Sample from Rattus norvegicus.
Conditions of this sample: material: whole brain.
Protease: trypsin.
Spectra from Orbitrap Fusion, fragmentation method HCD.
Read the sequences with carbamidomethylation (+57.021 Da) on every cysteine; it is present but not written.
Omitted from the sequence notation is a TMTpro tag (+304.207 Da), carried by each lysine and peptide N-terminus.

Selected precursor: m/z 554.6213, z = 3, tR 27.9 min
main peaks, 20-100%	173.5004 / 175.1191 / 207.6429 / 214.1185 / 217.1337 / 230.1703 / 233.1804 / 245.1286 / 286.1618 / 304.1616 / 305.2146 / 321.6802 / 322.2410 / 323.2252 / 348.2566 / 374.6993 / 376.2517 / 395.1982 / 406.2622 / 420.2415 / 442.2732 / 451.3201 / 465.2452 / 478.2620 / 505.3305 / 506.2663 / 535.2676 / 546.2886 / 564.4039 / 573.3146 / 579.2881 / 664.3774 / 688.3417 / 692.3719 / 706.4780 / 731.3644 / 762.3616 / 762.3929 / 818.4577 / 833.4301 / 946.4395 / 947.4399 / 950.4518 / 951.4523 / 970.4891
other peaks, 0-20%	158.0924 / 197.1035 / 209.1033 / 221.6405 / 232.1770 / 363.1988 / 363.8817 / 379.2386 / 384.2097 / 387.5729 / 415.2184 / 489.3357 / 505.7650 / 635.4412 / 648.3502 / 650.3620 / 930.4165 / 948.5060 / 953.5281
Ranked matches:
1. CNLHANLCTVR (0.99)
Modifications: only the fixed ones
Formula: C62[13C]7H117N21[15N]2O20S2
Monoisotopic mass: 1660.8462 Da
Explained intensity: 27%
Bonds covered: 8 of 10
Protein match: Netrin G2 (Ntng2, A0A8I5ZVI0)
Location: 289-299
Organism: Rattus norvegicus
Assigned peaks: y(1)-NH3+ at 158.0924 | y(1)+ at 175.1191 | cleaved tag at 305.2146 | b(4)++ at 415.2184 | b(1)+ at 465.2452 | y(4)+ at 535.2676 | b(2)+ at 579.2881 | y(5)+ at 648.3502 | a(3)+ at 664.3774 | b(3)+ at 692.3719 | y(6)+ at 762.3929 | y(7)+ at 833.4301 | y(8)+ at 970.4891